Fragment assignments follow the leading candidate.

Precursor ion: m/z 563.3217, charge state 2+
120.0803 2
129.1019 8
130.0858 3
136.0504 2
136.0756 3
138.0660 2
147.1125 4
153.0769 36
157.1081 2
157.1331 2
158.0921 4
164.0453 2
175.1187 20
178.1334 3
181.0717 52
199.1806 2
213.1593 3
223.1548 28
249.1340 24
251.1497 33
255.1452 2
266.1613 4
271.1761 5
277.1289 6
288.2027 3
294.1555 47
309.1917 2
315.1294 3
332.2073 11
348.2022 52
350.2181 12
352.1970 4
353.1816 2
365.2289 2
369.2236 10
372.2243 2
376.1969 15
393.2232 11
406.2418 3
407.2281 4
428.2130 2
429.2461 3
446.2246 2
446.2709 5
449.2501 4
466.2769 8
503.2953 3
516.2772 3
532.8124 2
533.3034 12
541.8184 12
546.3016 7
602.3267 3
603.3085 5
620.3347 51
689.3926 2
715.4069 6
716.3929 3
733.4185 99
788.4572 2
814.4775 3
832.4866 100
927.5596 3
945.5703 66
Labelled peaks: y1+ (175.1187) | y2+ (288.2027) | y4+ (446.2709) | y5+ (533.3034) | y6+ (620.3347) | y7+ (733.4185) | y8+ (832.4866) | y9+ (945.5703) | b1+ (181.0717) | b2+ (294.1555) | b3+ (393.2232) | y1-H2O+ (157.1081) | y1-NH3+ (158.0921) | y2-NH3+ (271.1761) | y3-NH3+ (372.2243) | y4-NH3+ (429.2461) | y5-NH3+ (516.2772) | y6-H2O+ (602.3267) | y6-NH3+ (603.3085) | y7-H2O+ (715.4069) | y7-NH3+ (716.3929) | y8-H2O+ (814.4775) | y9-H2O+ (927.5596) | a1+ (153.0769) | a2+ (266.1613) | a3+ (365.2289) | int(LV) (213.1593)
Proposed sequence: [Carbamyl]-HLVLSSGTLR (prob. 0.99)
Modifications: carbamylation on the N-terminus; Theoretical neutral mass: 1124.6302 Da; Error: -1.2 ppm; Explained intensity: 66%; Protein match: Peroxidasin homolog (PXDN, Q92626); Protein positions: 479-488; Species: Homo sapiens; Measured neutral mass: 1124.629 Da

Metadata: The sample was obtained from Homo sapiens. The sample: clinical group: histologically normal; time: fetal; material: testis; extract: basic reversed-phase peptide fractionation; method: basic reversed-phase fractionation, LTQ Orbitrap Elite; fraction: 11. Protease used: trypsin. Fragmentation type: HCD.